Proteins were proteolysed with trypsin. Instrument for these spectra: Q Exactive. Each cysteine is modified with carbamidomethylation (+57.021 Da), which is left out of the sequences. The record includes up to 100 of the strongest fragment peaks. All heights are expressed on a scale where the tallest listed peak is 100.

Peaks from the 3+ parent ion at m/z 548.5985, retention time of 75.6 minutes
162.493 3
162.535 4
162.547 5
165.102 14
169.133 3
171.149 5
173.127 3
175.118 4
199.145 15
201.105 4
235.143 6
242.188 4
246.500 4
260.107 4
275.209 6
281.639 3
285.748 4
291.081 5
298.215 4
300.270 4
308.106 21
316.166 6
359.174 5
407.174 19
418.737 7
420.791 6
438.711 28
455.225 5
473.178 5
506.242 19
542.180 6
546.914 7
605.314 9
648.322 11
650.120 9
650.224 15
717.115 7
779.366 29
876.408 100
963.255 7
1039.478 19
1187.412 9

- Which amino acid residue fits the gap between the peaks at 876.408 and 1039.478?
  Gap of 163.070 observed, consistent with residue mass 163.063 for tyrosine (Y).

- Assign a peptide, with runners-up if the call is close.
  FCVVVYPMEDEKK (confidence 99%)

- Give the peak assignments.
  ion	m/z
y7	876.408
y6	779.366
y7(2+)	438.711
b2	308.106
y8	1039.478
b4	506.242
b3	407.174
internal VV	199.145
y5	648.322
b5	605.314
y2	275.209
internal CVV	359.174
internal VV-28	171.149
internal VVV	298.215
internal CV	260.107

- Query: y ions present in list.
  y2, y5, y6, y7 and y8.

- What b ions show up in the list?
  b2, b3, b4 and b5.